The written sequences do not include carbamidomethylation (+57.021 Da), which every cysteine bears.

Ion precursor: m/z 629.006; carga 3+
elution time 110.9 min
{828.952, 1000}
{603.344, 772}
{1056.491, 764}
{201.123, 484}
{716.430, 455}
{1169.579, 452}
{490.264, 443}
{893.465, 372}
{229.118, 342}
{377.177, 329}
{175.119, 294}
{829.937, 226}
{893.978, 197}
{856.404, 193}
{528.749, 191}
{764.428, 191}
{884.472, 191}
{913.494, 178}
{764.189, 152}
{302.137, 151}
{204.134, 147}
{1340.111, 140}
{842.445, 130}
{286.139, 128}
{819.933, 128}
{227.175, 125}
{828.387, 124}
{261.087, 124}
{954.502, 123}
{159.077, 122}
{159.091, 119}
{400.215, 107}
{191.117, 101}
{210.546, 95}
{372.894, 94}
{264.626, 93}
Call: VEEAVREGADIIILSDR
Reliability: confident, 99%
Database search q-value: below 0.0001
Annotation: 175.119: y1, 201.123: a2, 227.175: internal II, 229.118: b2, 377.177: y3, 490.264: y4, 528.749: b10²⁺, 603.344: y5, 716.430: y6, 764.428: y14²⁺, 819.933: y15-H2O²⁺, 828.952: y15²⁺, 884.472: y16-H2O²⁺, 893.465: y16²⁺, 1056.491: b10, 1169.579: b11

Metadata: Derived from Aquifex aeolicus. Experimental condition: strain: VF5; material: cells; medium: SME mineral medium with H2/CO2 and thiosulfate; time: late exponential phase; extract: soluble fraction. Protein cleavage by trypsin. Instrument: Q Exactive (fragmentation by HCD).